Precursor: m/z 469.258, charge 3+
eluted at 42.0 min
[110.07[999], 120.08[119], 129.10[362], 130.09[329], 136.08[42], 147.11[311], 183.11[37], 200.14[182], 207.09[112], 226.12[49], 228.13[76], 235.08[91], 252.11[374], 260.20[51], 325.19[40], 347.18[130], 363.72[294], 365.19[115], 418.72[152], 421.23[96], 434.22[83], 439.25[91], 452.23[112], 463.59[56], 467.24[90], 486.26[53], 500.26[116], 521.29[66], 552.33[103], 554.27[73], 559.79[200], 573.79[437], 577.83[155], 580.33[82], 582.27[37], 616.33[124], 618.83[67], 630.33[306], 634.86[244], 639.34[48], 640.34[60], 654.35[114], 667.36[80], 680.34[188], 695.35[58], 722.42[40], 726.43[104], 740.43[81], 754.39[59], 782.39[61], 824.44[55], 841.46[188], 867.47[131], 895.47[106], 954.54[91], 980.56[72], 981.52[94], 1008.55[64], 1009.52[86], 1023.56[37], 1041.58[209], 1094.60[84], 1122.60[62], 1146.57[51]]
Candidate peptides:
1. HNLSLN[Deamidated]RYFIK, almost certain
Share of listed intensity explained: 74% | Bonds covered: 10 of 10 | Order not shown by the fragments: none
Ions assigned: 110.07 imm H, 573.79 b9^2+, 252.11 b2, 129.10 y1-H2O, 130.09 y1-NH3, 147.11 y1, 630.33 b10^2+, 363.72 y5^2+, 634.86 y10^2+, 1041.58 y8, 680.34 b6, 841.46 y6, 200.14 int. NL-CO, 577.83 y9^2+, 418.72 b7^2+, 347.18 b3-H2O, 120.08 imm F, 500.26 b8^2+, 365.19 b3, 452.23 b4, 726.43 y5, 421.23 y6^2+, 235.08 b2-NH3, 954.54 y7, 467.24 int. RYF, 434.22 b4-H2O, 580.33 int. RYFI, 228.13 int. NL, 521.29 y8^2+, 463.59 prec-NH3^3+, 824.44 y6-NH3, 260.20 y2, 1146.57 b9, 136.08 imm Y, 582.27 int. N[Deamidated]RYF, 1023.56 y8-H2O

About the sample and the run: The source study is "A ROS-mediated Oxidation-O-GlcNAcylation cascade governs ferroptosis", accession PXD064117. The sample was obtained from Homo sapiens. The study examines how ferroptosis-induced reactive oxygen species oxidise and activate O-GlcNAc transferase (OGT), which O-GlcNAcylates FOXK2 to drive SLC7A11 transcription and ferroptosis resistance in hepatocellular carcinoma. Immunoprecipitated FOXK2 and gel-purified OGT were digested and analysed by LC-MS/MS to map O-GlcNAcylation and oxidation sites. Conditions of this sample: material: immunoprecipitated FOXK2 protein; extract: FOXK2 immunoprecipitation, S-Trap digest. enzyme=trypsin. Data were collected with HCD fragmentation on Orbitrap Fusion Lumos.